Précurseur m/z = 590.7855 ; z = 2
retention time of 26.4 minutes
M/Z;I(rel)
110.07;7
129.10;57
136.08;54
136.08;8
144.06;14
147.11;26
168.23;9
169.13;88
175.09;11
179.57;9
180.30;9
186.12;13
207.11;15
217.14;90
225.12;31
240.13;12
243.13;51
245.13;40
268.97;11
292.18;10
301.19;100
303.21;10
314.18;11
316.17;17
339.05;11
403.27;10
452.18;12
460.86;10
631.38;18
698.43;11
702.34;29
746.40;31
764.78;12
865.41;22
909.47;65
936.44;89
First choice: LMAYSNAEPGK 99%
Chemical formula: C51H81N13O17S; Precursor mass error: -2.5 ppm; Share of listed intensity explained: 53%; Protein's organism: Flavobacterium johnsoniae
Fragment annotation: 129.10 y(1)-H2O; 136.08 immonium Y; 147.11 y(1); 186.12 y(2)-H2O; 217.14 a(2); 245.13 b(2); 301.19 y(3); 316.17 b(3); 702.34 y(7); 865.41 y(8); 936.44 y(9)

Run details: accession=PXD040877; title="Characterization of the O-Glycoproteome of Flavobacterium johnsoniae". The sample comes from Flavobacterium johnsoniae UW101. The protein sample was treated with trypsin for digestion. What were the spectra measured on? Orbitrap Fusion Lumos.